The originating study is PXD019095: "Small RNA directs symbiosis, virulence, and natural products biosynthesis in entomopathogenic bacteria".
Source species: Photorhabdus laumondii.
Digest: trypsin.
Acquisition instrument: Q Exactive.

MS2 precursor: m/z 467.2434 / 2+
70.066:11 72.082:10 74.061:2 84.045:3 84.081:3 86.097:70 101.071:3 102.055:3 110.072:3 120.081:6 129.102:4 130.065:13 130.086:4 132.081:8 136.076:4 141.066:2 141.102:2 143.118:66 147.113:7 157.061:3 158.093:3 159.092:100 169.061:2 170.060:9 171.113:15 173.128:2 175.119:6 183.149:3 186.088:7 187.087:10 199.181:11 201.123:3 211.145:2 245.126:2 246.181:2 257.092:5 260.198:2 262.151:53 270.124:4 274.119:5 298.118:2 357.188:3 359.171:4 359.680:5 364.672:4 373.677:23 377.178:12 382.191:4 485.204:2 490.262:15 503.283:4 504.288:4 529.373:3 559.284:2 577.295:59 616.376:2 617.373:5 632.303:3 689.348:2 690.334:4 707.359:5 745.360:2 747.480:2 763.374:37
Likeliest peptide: GLWSLDSR (0.99)
PTMs: none | Formula: C41H64N12O13 | Calculated monoisotopic mass: 932.4716 Da | Precursor error: +0.7 ppm | Matched intensity: 71% | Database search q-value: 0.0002 | Protein's organism: Photorhabdus laumondii | Neutral mass: 932.472 Da | Order not shown by the fragments: G1-L2
Fragment ions:
70.066 11 none
72.082 10 none
74.061 2 none
84.045 3 none
84.081 3 none
86.097 70 immonium L/I
101.071 3 none
102.055 3 none
110.072 3 none
120.081 6 none
129.102 4 none
130.065 13 none
130.086 4 none
132.081 8 none
136.076 4 none
141.066 2 none
141.102 2 none
143.118 66 a2
147.113 7 none
157.061 3 none
158.093 3 y1-NH3
159.092 100 immonium W
169.061 2 none
170.060 9 none
171.113 15 b2
173.128 2 int. SL-CO
175.119 6 y1
183.149 3 none
186.088 7 none
187.087 10 none
199.181 11 none
201.123 3 int. SL
211.145 2 none
245.126 2 y2-NH3
246.181 2 none
257.092 5 none
260.198 2 none
262.151 53 y2
270.124 4 none
274.119 5 int. WS
298.118 2 none
357.188 3 none
359.171 4 y3-H2O
359.680 5 none
364.672 4 none
373.677 23 y6-NH3++
377.178 12 y3
382.191 4 y6++
485.204 2 none
490.262 15 y4
503.283 4 none
504.288 4 none
529.373 3 none
559.284 2 y5-H2O
577.295 59 y5
616.376 2 none
617.373 5 none
632.303 3 none
689.348 2 none
690.334 4 none
707.359 5 none
745.360 2 y6-H2O
747.480 2 none
763.374 37 y6